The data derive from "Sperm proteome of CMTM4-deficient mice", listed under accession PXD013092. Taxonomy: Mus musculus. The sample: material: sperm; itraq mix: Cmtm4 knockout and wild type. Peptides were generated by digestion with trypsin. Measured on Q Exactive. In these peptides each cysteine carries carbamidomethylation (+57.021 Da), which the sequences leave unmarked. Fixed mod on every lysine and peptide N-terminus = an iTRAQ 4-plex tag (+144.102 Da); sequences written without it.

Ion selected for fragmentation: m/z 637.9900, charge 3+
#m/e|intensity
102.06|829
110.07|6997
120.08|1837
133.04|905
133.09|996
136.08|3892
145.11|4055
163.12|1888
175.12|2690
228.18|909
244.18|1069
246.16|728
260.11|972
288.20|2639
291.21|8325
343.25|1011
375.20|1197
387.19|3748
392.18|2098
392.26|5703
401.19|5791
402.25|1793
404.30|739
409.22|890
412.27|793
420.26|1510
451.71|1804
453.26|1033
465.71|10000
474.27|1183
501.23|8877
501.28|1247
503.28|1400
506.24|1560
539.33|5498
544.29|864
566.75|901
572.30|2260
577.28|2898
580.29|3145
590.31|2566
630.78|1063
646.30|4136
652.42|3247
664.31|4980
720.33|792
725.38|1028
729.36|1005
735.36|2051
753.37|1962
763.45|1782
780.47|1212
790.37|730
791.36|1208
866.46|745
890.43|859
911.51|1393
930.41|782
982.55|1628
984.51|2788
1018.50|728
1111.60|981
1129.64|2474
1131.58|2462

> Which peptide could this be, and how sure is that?
#1 TEMASHEAMQLFTK: almost certain

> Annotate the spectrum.
291.21 y1, 392.26 y2, 539.33 y3, 652.42 y4, 780.47 y5, 911.51 y6, 982.55 y7, 1111.60 y8, 246.16 b1, 375.20 b2, 506.24 b3, 577.28 b4, 664.31 b5, 401.19 b6 2+, 930.41 b7, 465.71 b7 2+, 501.23 b8 2+, 566.75 b9 2+, 630.78 b10 2+, 763.45 y5-NH3, 646.30 b5-H2O, 392.18 b6-H2O 2+, 260.11 int. MQ, 102.06 imm. E, 110.07 imm. H, 120.08 imm. F, 145.11 cleaved tag

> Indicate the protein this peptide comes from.
LCN6 isoform beta (Lcn6, G8XSM1), residues 141 to 154.

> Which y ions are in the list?
y1, y2, y3, y4, y5, y6, y7 and y8.

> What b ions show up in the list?
b1, b2, b3, b4, b5, b6, b7, b8, b9 and b10.